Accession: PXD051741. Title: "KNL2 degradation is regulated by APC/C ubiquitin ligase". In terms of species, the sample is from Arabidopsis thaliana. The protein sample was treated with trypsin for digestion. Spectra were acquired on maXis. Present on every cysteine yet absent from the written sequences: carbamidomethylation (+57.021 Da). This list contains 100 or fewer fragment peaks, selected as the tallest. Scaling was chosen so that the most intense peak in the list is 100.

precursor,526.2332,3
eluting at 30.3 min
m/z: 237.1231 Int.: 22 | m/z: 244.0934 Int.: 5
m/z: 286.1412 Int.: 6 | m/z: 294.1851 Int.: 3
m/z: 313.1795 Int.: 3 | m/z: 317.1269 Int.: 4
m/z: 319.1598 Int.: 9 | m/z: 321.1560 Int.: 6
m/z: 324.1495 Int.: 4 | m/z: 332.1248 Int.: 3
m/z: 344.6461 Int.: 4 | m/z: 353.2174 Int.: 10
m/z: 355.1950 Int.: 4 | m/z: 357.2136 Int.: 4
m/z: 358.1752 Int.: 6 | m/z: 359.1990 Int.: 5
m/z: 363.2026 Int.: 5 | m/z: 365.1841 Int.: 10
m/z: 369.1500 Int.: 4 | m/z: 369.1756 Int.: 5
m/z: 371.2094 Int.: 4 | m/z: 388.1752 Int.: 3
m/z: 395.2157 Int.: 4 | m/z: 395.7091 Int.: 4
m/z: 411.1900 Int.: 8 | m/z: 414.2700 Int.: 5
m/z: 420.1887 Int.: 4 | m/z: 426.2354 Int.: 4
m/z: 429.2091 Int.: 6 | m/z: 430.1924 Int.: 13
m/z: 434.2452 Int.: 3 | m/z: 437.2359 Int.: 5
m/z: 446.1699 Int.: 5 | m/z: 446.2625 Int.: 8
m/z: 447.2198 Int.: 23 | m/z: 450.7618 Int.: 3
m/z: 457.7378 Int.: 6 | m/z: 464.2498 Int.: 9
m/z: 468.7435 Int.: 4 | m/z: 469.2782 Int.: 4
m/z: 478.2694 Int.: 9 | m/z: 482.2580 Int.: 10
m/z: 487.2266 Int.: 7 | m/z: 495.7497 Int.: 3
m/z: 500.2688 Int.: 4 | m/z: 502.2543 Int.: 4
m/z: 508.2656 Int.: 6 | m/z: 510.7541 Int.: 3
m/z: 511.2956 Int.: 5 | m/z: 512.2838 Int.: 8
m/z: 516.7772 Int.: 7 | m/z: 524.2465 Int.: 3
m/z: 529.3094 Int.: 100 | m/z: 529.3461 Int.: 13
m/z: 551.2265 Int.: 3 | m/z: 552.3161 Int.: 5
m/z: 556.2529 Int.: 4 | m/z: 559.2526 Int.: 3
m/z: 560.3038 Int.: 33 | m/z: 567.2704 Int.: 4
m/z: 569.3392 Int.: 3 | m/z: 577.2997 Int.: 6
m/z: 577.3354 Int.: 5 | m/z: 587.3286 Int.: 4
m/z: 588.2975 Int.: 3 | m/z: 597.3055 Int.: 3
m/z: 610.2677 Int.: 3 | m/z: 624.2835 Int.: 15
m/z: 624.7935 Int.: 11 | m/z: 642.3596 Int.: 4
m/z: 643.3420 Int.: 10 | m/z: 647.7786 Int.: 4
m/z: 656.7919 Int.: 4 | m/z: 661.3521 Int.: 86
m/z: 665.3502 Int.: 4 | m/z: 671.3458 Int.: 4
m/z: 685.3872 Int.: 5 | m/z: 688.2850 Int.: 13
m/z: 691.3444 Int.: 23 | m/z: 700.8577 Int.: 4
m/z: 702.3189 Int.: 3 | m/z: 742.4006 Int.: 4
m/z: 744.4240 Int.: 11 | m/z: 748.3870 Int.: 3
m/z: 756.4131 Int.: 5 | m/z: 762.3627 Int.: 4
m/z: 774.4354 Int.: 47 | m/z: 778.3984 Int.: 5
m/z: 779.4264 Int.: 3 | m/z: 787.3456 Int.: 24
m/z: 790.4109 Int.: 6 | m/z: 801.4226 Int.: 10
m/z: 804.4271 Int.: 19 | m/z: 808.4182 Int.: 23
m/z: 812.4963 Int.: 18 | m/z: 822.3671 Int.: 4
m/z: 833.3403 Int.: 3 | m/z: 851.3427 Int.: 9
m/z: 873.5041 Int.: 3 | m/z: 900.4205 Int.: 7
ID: TYGGSFLYHM[Oxidation]NDR (good)
Chemical formula: C69H97N19O22S
Intensity explained: 13%
Backbone bonds with an ion: 5 of 12
Neutral mass: 1575.678 Da
Residues whose order the peaks leave open: T1-Y2, G3-S5, F6-L7, M10-R13
Annotated peaks: 551.2265 (y4); 688.2850 (y5); 344.6461 (y5++); 851.3427 (y6); 556.2529 (y8++); 656.7919 (y11++); 487.2266 (y4-CH4SO); 624.2835 (y5-CH4SO); 787.3456 (y6-CH4SO); 833.3403 (y6-H2O); 624.7935 (y11-CH4SO++); 237.1231 (a2)